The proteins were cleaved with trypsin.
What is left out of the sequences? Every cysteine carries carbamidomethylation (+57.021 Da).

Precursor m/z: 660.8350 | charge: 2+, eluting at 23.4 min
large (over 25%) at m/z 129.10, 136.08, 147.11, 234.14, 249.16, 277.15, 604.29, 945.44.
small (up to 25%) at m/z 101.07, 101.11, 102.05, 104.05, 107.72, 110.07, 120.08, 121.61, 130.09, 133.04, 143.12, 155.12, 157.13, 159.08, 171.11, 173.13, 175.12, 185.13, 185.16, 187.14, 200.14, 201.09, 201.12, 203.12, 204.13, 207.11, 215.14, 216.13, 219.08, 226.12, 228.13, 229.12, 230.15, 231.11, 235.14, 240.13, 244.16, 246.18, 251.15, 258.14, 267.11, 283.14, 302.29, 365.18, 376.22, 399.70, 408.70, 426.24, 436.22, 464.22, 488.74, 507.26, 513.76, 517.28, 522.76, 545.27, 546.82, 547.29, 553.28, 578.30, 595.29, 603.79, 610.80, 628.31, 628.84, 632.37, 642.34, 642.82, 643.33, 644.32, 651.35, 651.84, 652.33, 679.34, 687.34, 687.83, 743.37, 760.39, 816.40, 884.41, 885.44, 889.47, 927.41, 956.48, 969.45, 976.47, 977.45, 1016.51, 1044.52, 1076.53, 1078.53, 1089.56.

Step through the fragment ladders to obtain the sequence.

Precursor neutral mass is 1319.655 Da (m/z 660.8350, charge state 2+).

With water plus a proton (19.018) as the starting point, the y ladder from the C-terminus reads:
y1 147.11: +128.09 = K
y2 234.14: +87.03 = S
y3 365.18: +131.04 = M
y4 436.22: +71.04 = A
y5 507.26: +71.04 = A
y6 578.30: +71.04 = A
y7 679.34: +101.04 = T
y8 816.40: +137.06 = H
y9 945.44: +129.04 = E
y10 1044.52: +99.08 = V
Step from the last y ion to MH+: 276.14 = a mass that would fit L/I + Y

In the b series, reading runs from the N-terminus and begins at a proton (1.007):
b2 277.15: +276.14 = a mass that would fit L/I + Y
b3 376.22: +99.07 = V
b(n) 743.37: +367.15 = a gap that this step does not resolve
b(n) 885.44: +142.07 = a mass that would fit A + A
b(n) 956.48: +71.04 = A
Going from the last b ion to the whole peptide (MH+ minus water): 346.17 = a gap that this step does not resolve

Reading, N- to C-terminus: [gap 276.14]VEHTAAAMSK (unresolved stretches are given as masses).

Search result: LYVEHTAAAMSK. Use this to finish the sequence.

Gap 276.14 -> LY (276.147)
Its calculated mass is 1319.654 Da, and the precursor gives 1319.655.

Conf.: 99%
Peak annotations: y_1 147.11, y_2 234.14, y_3 365.18, y_4 436.22, y_5 507.26, y_6 578.30, y_7 679.34, y_8 816.40, y_8²⁺ 408.70, y_9 945.44, y_10 1044.52, y_10²⁺ 522.76, y_11²⁺ 604.29, b_2 277.15, b_3 376.22, b_6 743.37, b_8 885.44, b_9 956.48, y_1-H2O 129.10, y_1-NH3 130.09, y_2-H2O 216.13, y_8-H2O²⁺ 399.70, y_9-H2O²⁺ 464.22, y_10-H2O²⁺ 513.76, y_11-H2O²⁺ 595.29, a_2 249.16, internal-VE-CO 201.12, internal-MS 219.08, internal-VE 229.12, internal-EH 267.11, immonium K 101.11, immonium E 102.05, immonium M 104.05, immonium H 110.07, immonium Y 136.08